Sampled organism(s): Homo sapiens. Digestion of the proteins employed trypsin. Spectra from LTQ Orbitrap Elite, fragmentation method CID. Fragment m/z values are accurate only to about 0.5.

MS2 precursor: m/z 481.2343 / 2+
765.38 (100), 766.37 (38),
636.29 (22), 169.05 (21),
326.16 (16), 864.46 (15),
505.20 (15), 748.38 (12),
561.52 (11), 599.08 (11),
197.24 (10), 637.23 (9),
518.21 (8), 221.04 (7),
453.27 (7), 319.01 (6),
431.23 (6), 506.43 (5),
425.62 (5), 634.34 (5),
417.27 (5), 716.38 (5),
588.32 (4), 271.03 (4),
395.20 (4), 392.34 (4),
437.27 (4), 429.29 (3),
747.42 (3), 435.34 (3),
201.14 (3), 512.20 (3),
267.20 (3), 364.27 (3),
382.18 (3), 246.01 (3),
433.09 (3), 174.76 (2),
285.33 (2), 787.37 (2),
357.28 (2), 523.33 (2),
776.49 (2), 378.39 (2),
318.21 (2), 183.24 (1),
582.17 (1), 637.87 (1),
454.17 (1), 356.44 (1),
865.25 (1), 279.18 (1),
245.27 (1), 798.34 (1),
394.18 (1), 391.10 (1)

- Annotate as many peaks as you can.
  a2: 169.05
b2: 197.24
b3: 326.16
a4: 429.29
y4: 505.20
b5: 588.32
y5: 636.29
y5 isotope: 637.23
b6: 716.38
y6-H2O: 747.42
y6-NH3: 748.38
y6: 765.38
y6 isotope: 766.37
b7: 787.37
y7: 864.46

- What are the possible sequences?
  PVEMMQAR
ID confidence: confident, 99%